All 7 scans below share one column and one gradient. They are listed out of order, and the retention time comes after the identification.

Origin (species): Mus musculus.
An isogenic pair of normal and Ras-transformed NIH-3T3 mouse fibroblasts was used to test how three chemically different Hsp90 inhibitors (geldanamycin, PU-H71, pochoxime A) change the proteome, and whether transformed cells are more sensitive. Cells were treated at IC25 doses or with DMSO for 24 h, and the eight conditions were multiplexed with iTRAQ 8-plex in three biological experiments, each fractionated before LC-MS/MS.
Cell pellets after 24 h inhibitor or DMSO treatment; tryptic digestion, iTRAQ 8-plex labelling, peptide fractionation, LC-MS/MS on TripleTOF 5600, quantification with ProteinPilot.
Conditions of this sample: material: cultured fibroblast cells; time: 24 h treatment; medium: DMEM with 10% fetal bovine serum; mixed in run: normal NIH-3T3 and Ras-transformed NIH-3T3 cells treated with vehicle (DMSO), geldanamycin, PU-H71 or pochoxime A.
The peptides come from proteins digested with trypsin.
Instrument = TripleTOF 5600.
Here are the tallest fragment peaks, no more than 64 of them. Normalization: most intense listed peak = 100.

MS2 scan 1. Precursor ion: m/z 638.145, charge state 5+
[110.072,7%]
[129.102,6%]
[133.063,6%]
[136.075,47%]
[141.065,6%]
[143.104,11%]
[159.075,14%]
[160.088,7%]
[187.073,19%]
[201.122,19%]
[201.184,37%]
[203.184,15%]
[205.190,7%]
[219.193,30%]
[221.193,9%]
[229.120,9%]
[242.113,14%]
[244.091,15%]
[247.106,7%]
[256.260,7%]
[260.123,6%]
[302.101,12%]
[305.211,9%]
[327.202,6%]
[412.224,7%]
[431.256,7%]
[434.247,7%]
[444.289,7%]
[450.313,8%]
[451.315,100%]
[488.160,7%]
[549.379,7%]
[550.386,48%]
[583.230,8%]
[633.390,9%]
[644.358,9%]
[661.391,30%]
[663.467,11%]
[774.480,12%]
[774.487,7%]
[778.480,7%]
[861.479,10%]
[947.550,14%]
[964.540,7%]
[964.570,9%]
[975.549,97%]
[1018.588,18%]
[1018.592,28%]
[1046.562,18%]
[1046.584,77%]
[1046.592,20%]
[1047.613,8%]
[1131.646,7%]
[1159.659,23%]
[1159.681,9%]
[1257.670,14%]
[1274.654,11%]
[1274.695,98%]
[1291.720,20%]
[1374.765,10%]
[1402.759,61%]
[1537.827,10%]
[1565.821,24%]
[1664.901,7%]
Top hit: [iTRAQ8plex]-RAEISNAIDQYVTGTIGEGEDLVK[iTRAQ8plex]
How sure: 99%
Lower-ranked matches: none
Assignments:
[110.072,7%] = n/a
[129.102,6%] = n/a
[133.063,6%] = n/a
[136.075,47%] = immonium Y
[141.065,6%] = internal TG-H2O
[143.104,11%] = n/a
[159.075,14%] = internal TG
[160.088,7%] = n/a
[187.073,19%] = internal GE
[201.122,19%] = internal IS
[201.184,37%] = n/a
[203.184,15%] = n/a
[205.190,7%] = n/a
[219.193,30%] = n/a
[221.193,9%] = n/a
[229.120,9%] = internal ID
[242.113,14%] = internal TGT-H2O
[244.091,15%] = internal DQ
[247.106,7%] = n/a
[256.260,7%] = n/a
[260.123,6%] = internal TGT
[302.101,12%] = n/a
[305.211,9%] = whole tag
[327.202,6%] = n/a
[412.224,7%] = n/a
[431.256,7%] = b(5)++
[434.247,7%] = n/a
[444.289,7%] = n/a
[450.313,8%] = n/a
[451.315,100%] = y(1)
[488.160,7%] = n/a
[549.379,7%] = n/a
[550.386,48%] = y(2)
[583.230,8%] = n/a
[633.390,9%] = a(3)
[644.358,9%] = b(3)-NH3
[661.391,30%] = b(3)
[663.467,11%] = y(3)
[774.480,12%] = b(4)
[774.487,7%] = n/a
[778.480,7%] = n/a
[861.479,10%] = n/a
[947.550,14%] = y(6)-NH3
[964.540,7%] = n/a
[964.570,9%] = y(6)
[975.549,97%] = b(6)
[1018.588,18%] = n/a
[1018.592,28%] = a(7)
[1046.562,18%] = n/a
[1046.584,77%] = n/a
[1046.592,20%] = b(7)
[1047.613,8%] = n/a
[1131.646,7%] = n/a
[1159.659,23%] = n/a
[1159.681,9%] = b(8)
[1257.670,14%] = b(9)-NH3
[1274.654,11%] = n/a
[1274.695,98%] = b(9)
[1291.720,20%] = n/a
[1374.765,10%] = a(10)
[1402.759,61%] = b(10)
[1537.827,10%] = a(11)
[1565.821,24%] = b(11)
[1664.901,7%] = b(12)
tR = 49.1 min

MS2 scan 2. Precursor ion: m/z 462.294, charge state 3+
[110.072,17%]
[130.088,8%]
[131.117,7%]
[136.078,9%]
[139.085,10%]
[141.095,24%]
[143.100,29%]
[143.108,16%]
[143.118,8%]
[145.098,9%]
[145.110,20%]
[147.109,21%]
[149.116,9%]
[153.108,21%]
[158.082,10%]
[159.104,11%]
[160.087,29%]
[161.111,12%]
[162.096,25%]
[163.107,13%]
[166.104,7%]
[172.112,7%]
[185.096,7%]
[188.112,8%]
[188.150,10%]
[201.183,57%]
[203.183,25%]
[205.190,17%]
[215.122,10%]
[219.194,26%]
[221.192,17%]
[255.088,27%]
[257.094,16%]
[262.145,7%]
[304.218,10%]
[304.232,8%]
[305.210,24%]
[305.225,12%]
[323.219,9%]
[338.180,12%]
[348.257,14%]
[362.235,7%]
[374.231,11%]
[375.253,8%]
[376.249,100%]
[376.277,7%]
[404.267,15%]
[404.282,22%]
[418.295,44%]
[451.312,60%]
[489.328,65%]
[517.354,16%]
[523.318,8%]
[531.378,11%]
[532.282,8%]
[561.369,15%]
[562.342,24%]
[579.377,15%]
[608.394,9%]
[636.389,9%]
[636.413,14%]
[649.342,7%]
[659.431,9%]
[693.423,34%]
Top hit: [iTRAQ8plex]-ALFGLQK[iTRAQ8plex]
How sure: 99%
Lower-ranked matches: none
Assignments:
[110.072,17%] = n/a
[130.088,8%] = n/a
[131.117,7%] = n/a
[136.078,9%] = n/a
[139.085,10%] = n/a
[141.095,24%] = n/a
[143.100,29%] = n/a
[143.108,16%] = n/a
[143.118,8%] = n/a
[145.098,9%] = n/a
[145.110,20%] = n/a
[147.109,21%] = n/a
[149.116,9%] = n/a
[153.108,21%] = n/a
[158.082,10%] = n/a
[159.104,11%] = n/a
[160.087,29%] = n/a
[161.111,12%] = n/a
[162.096,25%] = n/a
[163.107,13%] = n/a
[166.104,7%] = n/a
[172.112,7%] = n/a
[185.096,7%] = n/a
[188.112,8%] = n/a
[188.150,10%] = n/a
[201.183,57%] = n/a
[203.183,25%] = n/a
[205.190,17%] = n/a
[215.122,10%] = n/a
[219.194,26%] = n/a
[221.192,17%] = n/a
[255.088,27%] = n/a
[257.094,16%] = n/a
[262.145,7%] = n/a
[304.218,10%] = n/a
[304.232,8%] = n/a
[305.210,24%] = whole tag
[305.225,12%] = n/a
[323.219,9%] = n/a
[338.180,12%] = n/a
[348.257,14%] = a(1)
[362.235,7%] = n/a
[374.231,11%] = n/a
[375.253,8%] = n/a
[376.249,100%] = b(1)
[376.277,7%] = n/a
[404.267,15%] = n/a
[404.282,22%] = n/a
[418.295,44%] = n/a
[451.312,60%] = y(1)
[489.328,65%] = b(2)
[517.354,16%] = n/a
[523.318,8%] = n/a
[531.378,11%] = n/a
[532.282,8%] = n/a
[561.369,15%] = y(2)-H2O
[562.342,24%] = y(2)-NH3
[579.377,15%] = y(2)
[608.394,9%] = n/a
[636.389,9%] = n/a
[636.413,14%] = b(3)
[649.342,7%] = n/a
[659.431,9%] = n/a
[693.423,34%] = b(4)
tR = 32.5 min

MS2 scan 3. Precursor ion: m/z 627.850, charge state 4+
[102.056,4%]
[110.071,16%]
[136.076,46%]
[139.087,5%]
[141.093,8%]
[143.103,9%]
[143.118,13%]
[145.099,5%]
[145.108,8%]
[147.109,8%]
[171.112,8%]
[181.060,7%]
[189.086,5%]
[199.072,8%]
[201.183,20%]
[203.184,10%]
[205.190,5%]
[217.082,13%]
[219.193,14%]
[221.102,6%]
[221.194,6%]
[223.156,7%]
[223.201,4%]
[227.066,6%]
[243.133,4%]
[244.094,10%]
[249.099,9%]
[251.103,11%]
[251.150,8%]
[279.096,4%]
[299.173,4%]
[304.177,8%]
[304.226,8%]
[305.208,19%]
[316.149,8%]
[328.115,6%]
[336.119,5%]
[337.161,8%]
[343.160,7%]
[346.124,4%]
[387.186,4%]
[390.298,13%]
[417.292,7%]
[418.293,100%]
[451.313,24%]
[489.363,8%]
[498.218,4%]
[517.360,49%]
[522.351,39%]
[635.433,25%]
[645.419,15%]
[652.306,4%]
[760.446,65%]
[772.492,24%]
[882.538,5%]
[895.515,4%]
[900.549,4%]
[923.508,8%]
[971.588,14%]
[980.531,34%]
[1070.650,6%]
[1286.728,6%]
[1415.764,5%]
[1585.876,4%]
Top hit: [iTRAQ8plex]-LVQDYGLESEVAQHLAK[iTRAQ8plex]
How sure: 99%
Lower-ranked matches: none
Assignments:
[102.056,4%] = immonium E
[110.071,16%] = immonium H
[136.076,46%] = immonium Y
[139.087,5%] = n/a
[141.093,8%] = n/a
[143.103,9%] = n/a
[143.118,13%] = internal GL-CO
[145.099,5%] = n/a
[145.108,8%] = n/a
[147.109,8%] = n/a
[171.112,8%] = internal GL
[181.060,7%] = n/a
[189.086,5%] = internal ES-CO
[199.072,8%] = n/a
[201.183,20%] = n/a
[203.184,10%] = n/a
[205.190,5%] = n/a
[217.082,13%] = internal ES
[219.193,14%] = n/a
[221.102,6%] = n/a
[221.194,6%] = n/a
[223.156,7%] = internal HL-CO
[223.201,4%] = n/a
[227.066,6%] = n/a
[243.133,4%] = internal LE
[244.094,10%] = n/a
[249.099,9%] = n/a
[251.103,11%] = n/a
[251.150,8%] = internal HL
[279.096,4%] = internal DY
[299.173,4%] = n/a
[304.177,8%] = n/a
[304.226,8%] = n/a
[305.208,19%] = whole tag
[316.149,8%] = internal SEV
[328.115,6%] = n/a
[336.119,5%] = internal DYG
[337.161,8%] = internal AQH
[343.160,7%] = internal VQD
[346.124,4%] = internal ESE
[387.186,4%] = internal GLES
[390.298,13%] = a(1)
[417.292,7%] = n/a
[418.293,100%] = b(1)
[451.313,24%] = y(1)
[489.363,8%] = a(2)
[498.218,4%] = n/a
[517.360,49%] = b(2)
[522.351,39%] = y(2)
[635.433,25%] = y(3)
[645.419,15%] = b(3)
[652.306,4%] = n/a
[760.446,65%] = b(4)
[772.492,24%] = y(4)
[882.538,5%] = n/a
[895.515,4%] = a(5)
[900.549,4%] = y(5)
[923.508,8%] = b(5)
[971.588,14%] = y(6)
[980.531,34%] = b(6)
[1070.650,6%] = y(7)
[1286.728,6%] = y(9)
[1415.764,5%] = y(10)
[1585.876,4%] = y(12)
tR = 41.2 min

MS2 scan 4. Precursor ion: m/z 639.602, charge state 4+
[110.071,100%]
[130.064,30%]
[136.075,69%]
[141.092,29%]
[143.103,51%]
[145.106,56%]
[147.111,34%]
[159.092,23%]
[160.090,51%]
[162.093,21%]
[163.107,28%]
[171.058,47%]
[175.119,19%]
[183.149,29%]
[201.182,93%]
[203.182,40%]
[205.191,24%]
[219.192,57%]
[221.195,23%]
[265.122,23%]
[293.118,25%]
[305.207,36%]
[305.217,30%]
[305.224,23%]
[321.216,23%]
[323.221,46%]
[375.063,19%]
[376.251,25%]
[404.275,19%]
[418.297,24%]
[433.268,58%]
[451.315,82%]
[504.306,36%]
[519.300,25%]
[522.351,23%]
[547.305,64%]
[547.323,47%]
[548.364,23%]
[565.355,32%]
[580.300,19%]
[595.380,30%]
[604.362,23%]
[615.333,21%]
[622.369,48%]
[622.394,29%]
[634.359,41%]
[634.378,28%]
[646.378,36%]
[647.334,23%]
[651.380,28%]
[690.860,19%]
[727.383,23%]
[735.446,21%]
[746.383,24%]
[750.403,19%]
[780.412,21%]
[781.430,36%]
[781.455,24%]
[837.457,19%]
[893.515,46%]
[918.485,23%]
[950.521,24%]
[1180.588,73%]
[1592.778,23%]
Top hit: [iTRAQ8plex]-TLDFHFDISETPIIGNK[iTRAQ8plex]
How sure: 99%
Lower-ranked matches: none
Assignments:
[110.071,100%] = immonium H
[130.064,30%] = n/a
[136.075,69%] = n/a
[141.092,29%] = n/a
[143.103,51%] = n/a
[145.106,56%] = n/a
[147.111,34%] = n/a
[159.092,23%] = n/a
[160.090,51%] = n/a
[162.093,21%] = n/a
[163.107,28%] = n/a
[171.058,47%] = n/a
[175.119,19%] = n/a
[183.149,29%] = n/a
[201.182,93%] = n/a
[203.182,40%] = n/a
[205.191,24%] = n/a
[219.192,57%] = n/a
[221.195,23%] = n/a
[265.122,23%] = n/a
[293.118,25%] = n/a
[305.207,36%] = n/a
[305.217,30%] = n/a
[305.224,23%] = n/a
[321.216,23%] = n/a
[323.221,46%] = n/a
[375.063,19%] = n/a
[376.251,25%] = n/a
[404.275,19%] = n/a
[418.297,24%] = n/a
[433.268,58%] = n/a
[451.315,82%] = y(1)
[504.306,36%] = n/a
[519.300,25%] = n/a
[522.351,23%] = n/a
[547.305,64%] = n/a
[547.323,47%] = n/a
[548.364,23%] = n/a
[565.355,32%] = y(2)
[580.300,19%] = n/a
[595.380,30%] = n/a
[604.362,23%] = n/a
[615.333,21%] = n/a
[622.369,48%] = n/a
[622.394,29%] = y(3)
[634.359,41%] = n/a
[634.378,28%] = b(3)
[646.378,36%] = n/a
[647.334,23%] = b(8)++
[651.380,28%] = n/a
[690.860,19%] = b(9)++
[727.383,23%] = n/a
[735.446,21%] = n/a
[746.383,24%] = b(10)-H2O++
[750.403,19%] = n/a
[780.412,21%] = n/a
[781.430,36%] = b(4)
[781.455,24%] = n/a
[837.457,19%] = n/a
[893.515,46%] = n/a
[918.485,23%] = b(5)
[950.521,24%] = n/a
[1180.588,73%] = b(7)
[1592.778,23%] = b(11)-H2O
tR = 44.6 min

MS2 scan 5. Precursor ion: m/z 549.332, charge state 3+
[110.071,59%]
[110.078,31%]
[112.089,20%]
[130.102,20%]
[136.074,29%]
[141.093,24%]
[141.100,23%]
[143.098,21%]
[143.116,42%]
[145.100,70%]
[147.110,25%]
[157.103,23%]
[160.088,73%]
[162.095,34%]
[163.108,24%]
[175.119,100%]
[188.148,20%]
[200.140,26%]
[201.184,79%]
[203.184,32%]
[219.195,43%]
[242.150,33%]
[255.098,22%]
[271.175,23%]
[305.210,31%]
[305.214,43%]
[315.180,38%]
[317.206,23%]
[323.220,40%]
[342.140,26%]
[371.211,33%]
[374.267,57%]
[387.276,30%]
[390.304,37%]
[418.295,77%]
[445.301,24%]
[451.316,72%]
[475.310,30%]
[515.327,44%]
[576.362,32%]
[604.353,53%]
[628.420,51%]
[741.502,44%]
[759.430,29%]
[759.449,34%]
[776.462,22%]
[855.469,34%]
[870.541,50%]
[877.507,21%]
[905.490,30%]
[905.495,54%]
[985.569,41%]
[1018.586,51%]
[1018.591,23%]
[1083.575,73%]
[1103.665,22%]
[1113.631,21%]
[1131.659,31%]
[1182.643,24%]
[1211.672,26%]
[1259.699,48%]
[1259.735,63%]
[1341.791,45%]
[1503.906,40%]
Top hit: [iTRAQ8plex]-ISRDELLQVLR
How sure: 99%
Lower-ranked matches: none
Assignments:
[110.071,59%] = n/a
[110.078,31%] = n/a
[112.089,20%] = n/a
[130.102,20%] = n/a
[136.074,29%] = n/a
[141.093,24%] = n/a
[141.100,23%] = n/a
[143.098,21%] = n/a
[143.116,42%] = n/a
[145.100,70%] = n/a
[147.110,25%] = n/a
[157.103,23%] = n/a
[160.088,73%] = n/a
[162.095,34%] = n/a
[163.108,24%] = n/a
[175.119,100%] = y(1)
[188.148,20%] = n/a
[200.140,26%] = n/a
[201.184,79%] = n/a
[203.184,32%] = n/a
[219.195,43%] = n/a
[242.150,33%] = n/a
[255.098,22%] = n/a
[271.175,23%] = y(2)-NH3
[305.210,31%] = n/a
[305.214,43%] = whole tag
[315.180,38%] = n/a
[317.206,23%] = n/a
[323.220,40%] = n/a
[342.140,26%] = n/a
[371.211,33%] = n/a
[374.267,57%] = n/a
[387.276,30%] = y(3)
[390.304,37%] = a(1)
[418.295,77%] = b(1)
[445.301,24%] = n/a
[451.316,72%] = n/a
[475.310,30%] = n/a
[515.327,44%] = y(4)
[576.362,32%] = n/a
[604.353,53%] = n/a
[628.420,51%] = y(5)
[741.502,44%] = y(6)
[759.430,29%] = b(4)-NH3
[759.449,34%] = n/a
[776.462,22%] = b(4)
[855.469,34%] = n/a
[870.541,50%] = y(7)
[877.507,21%] = a(5)
[905.490,30%] = n/a
[905.495,54%] = b(5)
[985.569,41%] = y(8)
[1018.586,51%] = b(6)
[1018.591,23%] = n/a
[1083.575,73%] = n/a
[1103.665,22%] = n/a
[1113.631,21%] = n/a
[1131.659,31%] = b(7)
[1182.643,24%] = n/a
[1211.672,26%] = y(10)-NH3
[1259.699,48%] = n/a
[1259.735,63%] = b(8)
[1341.791,45%] = b(9)-NH3
[1503.906,40%] = n/a
tR = 38.8 min

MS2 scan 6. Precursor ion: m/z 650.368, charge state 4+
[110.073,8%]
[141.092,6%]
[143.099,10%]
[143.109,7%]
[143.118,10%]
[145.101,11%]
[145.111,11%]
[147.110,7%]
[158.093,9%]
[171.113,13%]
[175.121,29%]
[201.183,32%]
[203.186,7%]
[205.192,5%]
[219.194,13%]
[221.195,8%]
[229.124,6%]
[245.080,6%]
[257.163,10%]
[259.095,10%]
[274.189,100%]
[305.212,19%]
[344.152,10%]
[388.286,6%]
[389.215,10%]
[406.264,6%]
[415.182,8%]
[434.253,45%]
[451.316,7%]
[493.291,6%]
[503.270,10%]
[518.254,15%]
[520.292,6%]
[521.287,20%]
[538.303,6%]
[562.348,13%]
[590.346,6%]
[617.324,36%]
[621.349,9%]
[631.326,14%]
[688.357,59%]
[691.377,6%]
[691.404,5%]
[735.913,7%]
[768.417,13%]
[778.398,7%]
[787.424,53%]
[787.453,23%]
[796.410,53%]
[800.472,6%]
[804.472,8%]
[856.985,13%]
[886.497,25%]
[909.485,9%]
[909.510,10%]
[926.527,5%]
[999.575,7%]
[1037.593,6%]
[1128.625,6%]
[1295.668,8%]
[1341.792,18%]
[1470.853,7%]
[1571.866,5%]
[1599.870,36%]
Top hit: [iTRAQ8plex]-ESQFLK[iTRAQ8plex]EELVVAVEDVR
How sure: 99%
Lower-ranked matches: none
Assignments:
[110.073,8%] = n/a
[141.092,6%] = n/a
[143.099,10%] = n/a
[143.109,7%] = n/a
[143.118,10%] = internal VA-CO
[145.101,11%] = n/a
[145.111,11%] = n/a
[147.110,7%] = n/a
[158.093,9%] = y(1)-NH3
[171.113,13%] = internal VA
[175.121,29%] = y(1)
[201.183,32%] = n/a
[203.186,7%] = n/a
[205.192,5%] = n/a
[219.194,13%] = n/a
[221.195,8%] = n/a
[229.124,6%] = n/a
[245.080,6%] = n/a
[257.163,10%] = y(2)-NH3
[259.095,10%] = n/a
[274.189,100%] = y(2)
[305.212,19%] = whole tag
[344.152,10%] = n/a
[388.286,6%] = n/a
[389.215,10%] = y(3)
[406.264,6%] = a(1)
[415.182,8%] = internal AVED
[434.253,45%] = b(1)
[451.316,7%] = n/a
[493.291,6%] = a(2)
[503.270,10%] = b(2)-H2O
[518.254,15%] = y(4)
[520.292,6%] = n/a
[521.287,20%] = b(2)
[538.303,6%] = n/a
[562.348,13%] = internal K[iTRAQ8plex]E
[590.346,6%] = n/a
[617.324,36%] = y(5)
[621.349,9%] = a(3)
[631.326,14%] = b(3)-H2O
[688.357,59%] = y(6)
[691.377,6%] = n/a
[691.404,5%] = n/a
[735.913,7%] = b(7)++
[768.417,13%] = a(4)
[778.398,7%] = b(4)-H2O
[787.424,53%] = y(7)
[787.453,23%] = n/a
[796.410,53%] = b(4)
[800.472,6%] = n/a
[804.472,8%] = internal LK[iTRAQ8plex]EE
[856.985,13%] = b(9)++
[886.497,25%] = y(8)
[909.485,9%] = n/a
[909.510,10%] = b(5)
[926.527,5%] = n/a
[999.575,7%] = y(9)
[1037.593,6%] = n/a
[1128.625,6%] = y(10)
[1295.668,8%] = n/a
[1341.792,18%] = b(6)
[1470.853,7%] = b(7)
[1571.866,5%] = n/a
[1599.870,36%] = b(8)
tR = 48.6 min

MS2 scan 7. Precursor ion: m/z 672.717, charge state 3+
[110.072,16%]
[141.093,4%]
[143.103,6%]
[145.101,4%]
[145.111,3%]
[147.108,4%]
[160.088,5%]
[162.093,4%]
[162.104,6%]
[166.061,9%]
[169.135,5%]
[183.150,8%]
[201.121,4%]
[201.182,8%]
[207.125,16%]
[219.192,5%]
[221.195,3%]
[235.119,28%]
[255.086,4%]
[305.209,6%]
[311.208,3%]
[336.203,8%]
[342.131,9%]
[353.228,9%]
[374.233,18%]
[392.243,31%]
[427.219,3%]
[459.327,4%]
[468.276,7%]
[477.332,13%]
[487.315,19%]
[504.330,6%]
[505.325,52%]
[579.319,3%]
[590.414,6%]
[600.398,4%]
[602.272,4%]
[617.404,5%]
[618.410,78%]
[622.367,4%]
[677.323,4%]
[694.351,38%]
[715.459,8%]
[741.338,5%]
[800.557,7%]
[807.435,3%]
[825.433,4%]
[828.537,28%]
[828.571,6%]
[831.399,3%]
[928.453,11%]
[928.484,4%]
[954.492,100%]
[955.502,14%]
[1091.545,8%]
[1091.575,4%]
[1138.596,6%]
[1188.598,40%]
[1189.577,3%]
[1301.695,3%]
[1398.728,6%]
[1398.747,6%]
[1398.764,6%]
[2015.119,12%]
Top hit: [iTRAQ8plex]-SIIPLPHPVRPEDIE
How sure: 99%
Lower-ranked matches: none
Assignments:
[110.072,16%] = immonium H
[141.093,4%] = n/a
[143.103,6%] = n/a
[145.101,4%] = n/a
[145.111,3%] = n/a
[147.108,4%] = n/a
[160.088,5%] = n/a
[162.093,4%] = n/a
[162.104,6%] = n/a
[166.061,9%] = n/a
[169.135,5%] = n/a
[183.150,8%] = n/a
[201.121,4%] = n/a
[201.182,8%] = n/a
[207.125,16%] = internal PH-CO
[219.192,5%] = n/a
[221.195,3%] = n/a
[235.119,28%] = internal PH
[255.086,4%] = n/a
[305.209,6%] = whole tag
[311.208,3%] = n/a
[336.203,8%] = n/a
[342.131,9%] = internal PED
[353.228,9%] = internal PVR
[374.233,18%] = n/a
[392.243,31%] = b(1)
[427.219,3%] = n/a
[459.327,4%] = n/a
[468.276,7%] = n/a
[477.332,13%] = a(2)
[487.315,19%] = b(2)-H2O
[504.330,6%] = n/a
[505.325,52%] = b(2)
[579.319,3%] = n/a
[590.414,6%] = a(3)
[600.398,4%] = b(3)-H2O
[602.272,4%] = y(5)
[617.404,5%] = n/a
[618.410,78%] = b(3)
[622.367,4%] = n/a
[677.323,4%] = n/a
[694.351,38%] = internal PVRPED
[715.459,8%] = b(4)
[741.338,5%] = y(6)-NH3
[800.557,7%] = a(5)
[807.435,3%] = n/a
[825.433,4%] = n/a
[828.537,28%] = b(5)
[828.571,6%] = n/a
[831.399,3%] = n/a
[928.453,11%] = n/a
[928.484,4%] = n/a
[954.492,100%] = y(8)
[955.502,14%] = y(8) 13C
[1091.545,8%] = y(9)
[1091.575,4%] = n/a
[1138.596,6%] = n/a
[1188.598,40%] = y(10)
[1189.577,3%] = n/a
[1301.695,3%] = y(11)
[1398.728,6%] = n/a
[1398.747,6%] = y(12)
[1398.764,6%] = n/a
[2015.119,12%] = n/a
tR = 35.8 min